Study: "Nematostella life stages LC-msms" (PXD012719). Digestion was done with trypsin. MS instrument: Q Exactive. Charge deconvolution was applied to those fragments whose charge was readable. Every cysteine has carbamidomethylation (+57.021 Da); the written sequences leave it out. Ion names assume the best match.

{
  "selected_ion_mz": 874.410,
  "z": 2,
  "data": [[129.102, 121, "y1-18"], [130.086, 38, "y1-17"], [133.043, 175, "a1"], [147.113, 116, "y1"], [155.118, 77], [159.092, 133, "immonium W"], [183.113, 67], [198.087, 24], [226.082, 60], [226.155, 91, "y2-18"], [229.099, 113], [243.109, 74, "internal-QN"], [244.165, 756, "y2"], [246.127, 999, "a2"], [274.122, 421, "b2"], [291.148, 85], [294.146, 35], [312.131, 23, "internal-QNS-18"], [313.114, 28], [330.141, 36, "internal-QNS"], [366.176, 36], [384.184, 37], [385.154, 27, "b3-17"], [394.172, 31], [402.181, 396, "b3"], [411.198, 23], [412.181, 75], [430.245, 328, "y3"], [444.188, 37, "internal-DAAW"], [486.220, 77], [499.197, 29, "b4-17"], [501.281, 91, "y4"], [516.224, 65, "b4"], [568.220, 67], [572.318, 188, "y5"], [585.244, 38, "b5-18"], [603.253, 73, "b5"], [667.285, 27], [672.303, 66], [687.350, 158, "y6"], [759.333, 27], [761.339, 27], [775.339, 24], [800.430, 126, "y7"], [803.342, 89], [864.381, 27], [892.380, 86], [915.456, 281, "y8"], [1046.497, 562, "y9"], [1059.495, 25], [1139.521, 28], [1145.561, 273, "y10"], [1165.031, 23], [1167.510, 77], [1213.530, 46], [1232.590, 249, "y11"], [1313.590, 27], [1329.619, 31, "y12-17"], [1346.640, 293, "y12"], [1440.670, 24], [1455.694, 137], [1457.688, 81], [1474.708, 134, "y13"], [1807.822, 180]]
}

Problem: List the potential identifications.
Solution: CLQNSVMDIDAAWPK
Probability: 99%

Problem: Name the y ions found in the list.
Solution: y1, y2, y3, y4, y5, y6, y7, y8, y9, y10, y11, y12 and y13.